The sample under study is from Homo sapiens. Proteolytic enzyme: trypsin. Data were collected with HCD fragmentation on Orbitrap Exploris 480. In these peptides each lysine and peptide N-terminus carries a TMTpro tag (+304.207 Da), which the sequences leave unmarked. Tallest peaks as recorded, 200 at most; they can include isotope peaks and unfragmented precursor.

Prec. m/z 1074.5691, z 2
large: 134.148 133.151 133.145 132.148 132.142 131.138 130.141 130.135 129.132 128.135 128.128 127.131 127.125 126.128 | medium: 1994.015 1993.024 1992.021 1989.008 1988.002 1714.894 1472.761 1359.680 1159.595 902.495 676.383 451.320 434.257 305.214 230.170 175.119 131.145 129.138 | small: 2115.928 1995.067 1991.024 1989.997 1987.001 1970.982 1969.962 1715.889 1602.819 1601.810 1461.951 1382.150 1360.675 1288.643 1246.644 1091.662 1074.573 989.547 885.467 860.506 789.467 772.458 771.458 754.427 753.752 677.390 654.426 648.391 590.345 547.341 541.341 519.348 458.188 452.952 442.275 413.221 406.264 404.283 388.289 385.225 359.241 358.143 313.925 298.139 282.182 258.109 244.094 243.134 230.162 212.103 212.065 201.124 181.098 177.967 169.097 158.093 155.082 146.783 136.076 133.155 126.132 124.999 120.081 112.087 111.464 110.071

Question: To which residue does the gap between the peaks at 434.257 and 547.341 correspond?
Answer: Gap: 113.084 | Match: leucine or isoleucine (L/I) | Residue mass: 113.084

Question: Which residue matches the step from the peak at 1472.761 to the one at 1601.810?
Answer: The spacing comes out at 129.049. That corresponds to glutamate (E), residue mass 129.043.

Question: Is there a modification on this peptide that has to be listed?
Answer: No, none to report.

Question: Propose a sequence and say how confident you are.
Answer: EIEIAEQEMPALMALR, 0.99

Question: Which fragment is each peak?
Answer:
175.119	y1+
359.241	y3+
771.458	y7+
902.495	y8+
1159.595	y10+
1288.643	y11+
1359.680	y12+
1472.761	y13+
1601.810	y14+
1714.894	y15+
434.257	b1+
547.341	b2+
676.383	b3+
789.467	b4+
860.506	b5+
989.547	b6+
1246.644	b8+
158.093	y1-NH3+
754.427	y7-NH3+
885.467	y8-NH3+
406.264	a1+
519.348	a2+
648.391	a3+
1074.573	parent++
169.097	int PA
243.134	int IE
258.109	int EQ
282.182	int PAL
358.143	int EMP
413.221	int MPAL
458.188	int AEQE
112.087	immonium R-NH3
305.214	whole tag
126.128	tag reporter
126.132	tag reporter
127.125	tag reporter
127.131	tag reporter
128.128	tag reporter
128.135	tag reporter
129.132	tag reporter
129.138	tag reporter
130.135	tag reporter
130.141	tag reporter
131.138	tag reporter
131.145	tag reporter
132.142	tag reporter
132.148	tag reporter
133.145	tag reporter
133.151	tag reporter
133.155	tag reporter
134.148	tag reporter
677.390	b3+ isotope
772.458	y7+ isotope
1360.675	y12+ isotope
1602.819	y14+ isotope
1715.889	y15+ isotope

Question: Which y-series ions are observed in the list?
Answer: y1, y3, y7, y8, y10, y11, y12, y13, y14 and y15.

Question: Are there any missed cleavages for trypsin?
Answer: No missed cleavages.

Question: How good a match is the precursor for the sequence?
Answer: Computed m/z 1074.5718, giving -2.5 ppm error.

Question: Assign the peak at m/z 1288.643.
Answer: The ion at m/z 1288.643 is y11+, corresponding to the last 11 residues (EQEMPALMALR), charge 1+.